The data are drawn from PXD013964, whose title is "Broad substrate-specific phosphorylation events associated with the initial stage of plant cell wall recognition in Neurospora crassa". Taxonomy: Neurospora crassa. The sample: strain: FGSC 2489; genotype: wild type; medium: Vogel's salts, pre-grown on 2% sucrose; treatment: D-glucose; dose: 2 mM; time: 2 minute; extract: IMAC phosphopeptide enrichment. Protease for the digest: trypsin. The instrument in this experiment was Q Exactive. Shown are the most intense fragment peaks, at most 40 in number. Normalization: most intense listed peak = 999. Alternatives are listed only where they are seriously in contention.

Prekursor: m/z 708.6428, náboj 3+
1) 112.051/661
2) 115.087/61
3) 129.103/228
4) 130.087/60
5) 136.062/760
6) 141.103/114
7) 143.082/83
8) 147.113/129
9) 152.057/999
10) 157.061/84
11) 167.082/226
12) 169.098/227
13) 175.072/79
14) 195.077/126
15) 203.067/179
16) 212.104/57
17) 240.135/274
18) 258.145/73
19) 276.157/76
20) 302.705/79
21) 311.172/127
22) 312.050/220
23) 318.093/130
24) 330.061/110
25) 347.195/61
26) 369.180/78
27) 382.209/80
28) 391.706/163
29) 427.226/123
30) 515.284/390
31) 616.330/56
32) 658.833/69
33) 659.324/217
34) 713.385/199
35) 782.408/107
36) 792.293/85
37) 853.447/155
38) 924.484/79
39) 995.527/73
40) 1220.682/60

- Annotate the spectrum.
  129.103 → y1-H2O
130.087 → y1-NH3
147.113 → y1
175.072 → a2
203.067 → b2
240.135 → APA internal
258.145 → y5^2
276.157 → y2
311.172 → APAA internal
318.093 → b3
347.195 → y3
369.180 → PAAE internal
382.209 → PAAAA internal
391.706 → y8-H3PO4^2
427.226 → y9-H3PO4^2
515.284 → y5
616.330 → y6
713.385 → y7
782.408 → y8-H3PO4
792.293 → b8
853.447 → y9-H3PO4
924.484 → y10-H3PO4
995.527 → y11-H3PO4

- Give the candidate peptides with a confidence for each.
  SDDSTTNAPAAAAAS(+79.97)PTPAAEK
Confidence: 0.99
Not ruled out: none in contention